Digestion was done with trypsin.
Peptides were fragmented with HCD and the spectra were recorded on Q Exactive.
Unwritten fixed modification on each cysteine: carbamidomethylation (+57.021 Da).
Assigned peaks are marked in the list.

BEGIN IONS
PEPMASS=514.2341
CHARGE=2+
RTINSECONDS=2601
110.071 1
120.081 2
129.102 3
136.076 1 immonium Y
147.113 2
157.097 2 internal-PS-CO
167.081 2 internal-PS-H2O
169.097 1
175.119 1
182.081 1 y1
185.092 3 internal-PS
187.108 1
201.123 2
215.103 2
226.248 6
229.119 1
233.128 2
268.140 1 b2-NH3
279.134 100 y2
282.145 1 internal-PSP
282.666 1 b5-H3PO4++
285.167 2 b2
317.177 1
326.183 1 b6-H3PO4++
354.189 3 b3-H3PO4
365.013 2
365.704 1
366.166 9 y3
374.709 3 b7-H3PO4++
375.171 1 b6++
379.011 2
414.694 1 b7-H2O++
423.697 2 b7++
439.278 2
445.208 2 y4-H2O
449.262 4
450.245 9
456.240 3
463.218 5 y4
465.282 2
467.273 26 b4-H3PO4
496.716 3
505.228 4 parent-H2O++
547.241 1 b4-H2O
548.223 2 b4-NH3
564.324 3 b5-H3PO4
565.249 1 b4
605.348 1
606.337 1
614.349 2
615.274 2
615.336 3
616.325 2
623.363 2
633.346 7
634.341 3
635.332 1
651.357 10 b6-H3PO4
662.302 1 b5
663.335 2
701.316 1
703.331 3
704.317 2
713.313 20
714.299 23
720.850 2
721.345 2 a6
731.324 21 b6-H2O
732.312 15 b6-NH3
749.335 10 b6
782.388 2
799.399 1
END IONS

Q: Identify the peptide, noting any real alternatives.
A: {"QRS(+79.97)IPSPY": "99%"}

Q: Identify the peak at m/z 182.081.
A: Peak m/z 182.081 -> y1: the last residue (Y), charge 1+.

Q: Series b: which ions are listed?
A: b2, b4, b5, b6 and b7.

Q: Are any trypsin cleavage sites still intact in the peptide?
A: Yes; the enzyme missed 1, after R2.

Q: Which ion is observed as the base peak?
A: Peak at m/z 279.134, assigned y2: the last 2 residues (PY), charge 1+.